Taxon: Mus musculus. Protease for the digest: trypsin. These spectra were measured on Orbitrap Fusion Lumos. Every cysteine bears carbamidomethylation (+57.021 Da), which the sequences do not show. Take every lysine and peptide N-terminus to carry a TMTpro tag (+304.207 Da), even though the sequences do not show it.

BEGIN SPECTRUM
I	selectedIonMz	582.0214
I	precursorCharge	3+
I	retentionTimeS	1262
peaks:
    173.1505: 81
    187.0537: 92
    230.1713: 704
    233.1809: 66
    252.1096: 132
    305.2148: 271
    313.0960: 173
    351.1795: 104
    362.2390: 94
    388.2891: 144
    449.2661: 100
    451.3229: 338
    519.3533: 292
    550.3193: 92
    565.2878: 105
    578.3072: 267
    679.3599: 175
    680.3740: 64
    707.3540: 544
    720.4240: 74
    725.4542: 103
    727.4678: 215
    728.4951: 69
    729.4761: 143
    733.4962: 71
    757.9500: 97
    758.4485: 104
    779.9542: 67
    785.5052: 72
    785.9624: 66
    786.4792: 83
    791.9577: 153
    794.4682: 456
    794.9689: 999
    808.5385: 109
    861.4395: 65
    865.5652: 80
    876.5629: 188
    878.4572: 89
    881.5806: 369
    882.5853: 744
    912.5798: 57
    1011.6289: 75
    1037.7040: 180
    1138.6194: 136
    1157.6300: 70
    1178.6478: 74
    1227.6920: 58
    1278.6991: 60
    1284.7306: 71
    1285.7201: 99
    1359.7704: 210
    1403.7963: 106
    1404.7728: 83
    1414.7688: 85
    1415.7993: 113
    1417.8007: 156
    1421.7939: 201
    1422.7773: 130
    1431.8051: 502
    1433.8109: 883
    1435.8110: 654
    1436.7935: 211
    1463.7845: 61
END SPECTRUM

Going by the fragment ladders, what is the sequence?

The precursor at m/z 582.0214 with charge 3+ has a neutral mass of 1743.042 Da.

With a proton (1.007) as the starting point, the b ladder from the N-terminus reads:
b1 362.2390: +361.2317 = G with the terminal +304.21
b2 449.2661: +87.0271 = S
b3 578.3072: +129.0411 = E
b4 707.3540: +129.0468 = E
b6 861.4395: +154.0855 = a mass that would fit G + P
The gap from the last b ion to the whole peptide (MH+, less water) is 864.60, which corresponds to perhaps K(+304.21) + K(+304.21)

Result: GSEE[154.0855][864.60], incomplete where a mass is shown.

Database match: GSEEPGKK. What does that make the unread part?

PG weighs 154.074, for the gap of 154.0855.
K[+304.2071]K[+304.2071] weighs 864.604, for the gap of 864.60.
Peptide mass: 1743.035 Da (calculated).

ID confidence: near certain, 99%
Ion assignments:
ion	m/z
cleaved tag	305.2148
b1	362.2390
b2	449.2661
y1	451.3229
y4²⁺	519.3533
a3	550.3193
b3	578.3072
a4	679.3599
b4	707.3540
b6	861.4395
y4	1037.7040